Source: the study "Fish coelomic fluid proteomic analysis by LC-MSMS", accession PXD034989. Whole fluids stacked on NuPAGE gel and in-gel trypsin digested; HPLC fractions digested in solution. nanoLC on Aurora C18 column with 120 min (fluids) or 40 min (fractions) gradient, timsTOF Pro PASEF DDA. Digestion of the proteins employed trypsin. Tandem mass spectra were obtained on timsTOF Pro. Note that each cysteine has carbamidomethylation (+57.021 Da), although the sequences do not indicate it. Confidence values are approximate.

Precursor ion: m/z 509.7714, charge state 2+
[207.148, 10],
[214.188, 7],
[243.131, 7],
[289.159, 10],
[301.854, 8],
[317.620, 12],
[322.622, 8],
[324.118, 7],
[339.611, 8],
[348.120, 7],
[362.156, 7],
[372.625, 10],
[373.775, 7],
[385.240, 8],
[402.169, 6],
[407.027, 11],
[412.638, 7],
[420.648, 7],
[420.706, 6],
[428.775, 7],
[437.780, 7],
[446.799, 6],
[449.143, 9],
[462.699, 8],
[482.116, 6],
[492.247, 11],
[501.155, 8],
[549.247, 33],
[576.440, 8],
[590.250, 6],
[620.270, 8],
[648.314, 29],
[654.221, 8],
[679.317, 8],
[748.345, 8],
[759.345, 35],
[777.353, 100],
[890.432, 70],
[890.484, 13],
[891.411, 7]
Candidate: KIEVMENR
Confidence in the match: near certain
Molecular formula: C42H75N13O14S
Explained intensity: 53%
Backbone bonds with an ion: 5 of 7
Measured neutral mass: 1017.528 Da
Order not fixed by the main ion series: M5-E6, N7-R8
Assigned peaks:
y2	289.159
y4	549.247
y5	648.314
y6	777.353
y7	890.432
y6-H2O	759.345
a2	214.188
internal IE	243.131